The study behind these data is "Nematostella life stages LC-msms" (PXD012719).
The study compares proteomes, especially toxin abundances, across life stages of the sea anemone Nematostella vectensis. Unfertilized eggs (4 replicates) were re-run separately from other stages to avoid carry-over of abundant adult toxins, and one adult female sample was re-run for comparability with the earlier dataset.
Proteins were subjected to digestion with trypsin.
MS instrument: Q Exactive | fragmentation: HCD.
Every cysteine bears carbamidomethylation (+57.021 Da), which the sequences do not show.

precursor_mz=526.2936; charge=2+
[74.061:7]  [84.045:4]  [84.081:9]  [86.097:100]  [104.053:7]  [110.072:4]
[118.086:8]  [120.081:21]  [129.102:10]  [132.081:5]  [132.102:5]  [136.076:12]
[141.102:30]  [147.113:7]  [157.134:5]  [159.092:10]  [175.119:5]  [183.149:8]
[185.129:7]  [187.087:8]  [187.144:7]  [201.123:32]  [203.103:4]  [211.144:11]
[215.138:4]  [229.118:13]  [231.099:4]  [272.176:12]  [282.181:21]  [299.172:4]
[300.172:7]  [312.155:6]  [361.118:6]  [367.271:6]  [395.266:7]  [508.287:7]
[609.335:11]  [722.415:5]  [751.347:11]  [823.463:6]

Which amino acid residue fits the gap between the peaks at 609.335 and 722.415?
The spacing of 113.080 matches leucine or isoleucine (L/I), whose residue mass is 113.084.

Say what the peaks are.
y1 175.119 | y4 508.287 | y5 609.335 | y6 722.415 | y7 823.463 | b2 229.118 | b3-H2O 312.155 | a2 201.123 | internal-LT-CO 187.144 | internal-LT 215.138 | T immonium 74.061 | L/I immonium 86.097 | Y immonium 136.076

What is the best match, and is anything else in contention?
* DLTLTGLYR (prob. 0.99)

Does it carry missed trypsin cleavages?
No missed cleavages.

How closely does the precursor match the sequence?
theoretical_mz=526.2928; error=+1.6 ppm.

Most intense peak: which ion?
m/z: 86.097 | Ion: L/I immonium | Description: the immonium ion of leucine or isoleucine

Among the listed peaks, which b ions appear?
b2.